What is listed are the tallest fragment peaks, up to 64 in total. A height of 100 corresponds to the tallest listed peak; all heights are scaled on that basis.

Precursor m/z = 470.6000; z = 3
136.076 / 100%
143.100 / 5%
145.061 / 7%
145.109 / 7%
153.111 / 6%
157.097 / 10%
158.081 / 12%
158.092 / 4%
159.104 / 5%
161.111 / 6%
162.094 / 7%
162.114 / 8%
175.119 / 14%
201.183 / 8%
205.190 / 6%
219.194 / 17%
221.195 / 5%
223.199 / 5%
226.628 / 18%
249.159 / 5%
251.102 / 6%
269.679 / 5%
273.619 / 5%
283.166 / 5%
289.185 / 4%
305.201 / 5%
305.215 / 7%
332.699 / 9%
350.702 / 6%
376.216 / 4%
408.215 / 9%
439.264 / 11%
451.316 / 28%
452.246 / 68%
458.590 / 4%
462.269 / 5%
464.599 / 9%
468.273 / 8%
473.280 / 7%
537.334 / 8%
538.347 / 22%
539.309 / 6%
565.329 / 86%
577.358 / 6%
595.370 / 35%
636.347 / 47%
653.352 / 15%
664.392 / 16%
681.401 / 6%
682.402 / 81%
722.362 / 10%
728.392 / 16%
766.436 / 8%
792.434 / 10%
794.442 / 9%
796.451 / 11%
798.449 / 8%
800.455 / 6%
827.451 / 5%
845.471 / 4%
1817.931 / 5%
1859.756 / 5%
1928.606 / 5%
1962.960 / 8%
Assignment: (itraq8)-M(ox)LYSGSK(itraq8)
Certainty: very strong
Formula: C48[13C]14H104N14[15N]2O18S
Calculated mass: 1408.7846 Da
Mass error: -4.5 ppm
Cleavages seen: 6 of 6
Neutral mass: 1408.778 Da
Fragment ions:
  136.076 immonium Y
  145.061 SG internal
  251.102 YS internal
  269.679 y2++
  289.185 y3-H2O++
  305.215 cleaved tag
  332.699 y4-H2O++
  451.316 y1
  452.246 b1
  464.599 parent-H2O+++
  537.334 a2
  538.347 y2
  565.329 b2
  577.358 y3-H2O
  595.370 y3
  664.392 y4-H2O
  682.402 y4
  728.392 b3
  827.451 y5-H2O
  845.471 y5

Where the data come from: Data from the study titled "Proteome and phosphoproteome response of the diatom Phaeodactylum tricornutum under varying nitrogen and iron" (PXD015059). Source species: Phaeodactylum tricornutum. Experimental condition: material: cells; fraction: fraction 4. Instrument of acquisition: LTQ Orbitrap Velos.